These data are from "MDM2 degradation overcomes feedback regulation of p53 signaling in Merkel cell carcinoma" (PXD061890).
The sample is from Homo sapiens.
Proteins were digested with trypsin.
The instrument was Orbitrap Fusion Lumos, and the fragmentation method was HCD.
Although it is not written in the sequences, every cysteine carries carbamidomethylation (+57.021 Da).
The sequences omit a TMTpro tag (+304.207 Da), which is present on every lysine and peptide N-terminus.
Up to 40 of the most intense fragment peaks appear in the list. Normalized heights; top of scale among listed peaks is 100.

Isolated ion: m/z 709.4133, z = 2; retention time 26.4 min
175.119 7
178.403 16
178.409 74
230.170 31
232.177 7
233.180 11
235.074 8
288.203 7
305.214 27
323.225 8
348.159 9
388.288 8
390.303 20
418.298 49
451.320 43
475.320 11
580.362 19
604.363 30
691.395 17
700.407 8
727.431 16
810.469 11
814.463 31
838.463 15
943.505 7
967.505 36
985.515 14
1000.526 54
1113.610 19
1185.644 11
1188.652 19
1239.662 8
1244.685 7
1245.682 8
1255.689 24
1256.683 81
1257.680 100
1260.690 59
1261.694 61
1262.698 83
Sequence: LGESFEK [almost certain, 99%]
Modifications: only the fixed ones | Calculated monoisotopic mass: 1416.8110 Da | Mass error: +0.8 ppm | Matched intensity: 37% | Bond coverage: 6 of 6 | Order not fixed by the main ion series: none
Matched peaks:
- 305.214: whole tag
- 390.303: a1+
- 418.298: b1+
- 451.320: y1+
- 475.320: b2+
- 580.362: y2+
- 604.363: b3+
- 691.395: b4+
- 700.407: prec-H2O++
- 727.431: y3+
- 810.469: a5+
- 814.463: y4+
- 838.463: b5+
- 943.505: y5+
- 967.505: b6+
- 1000.526: y6+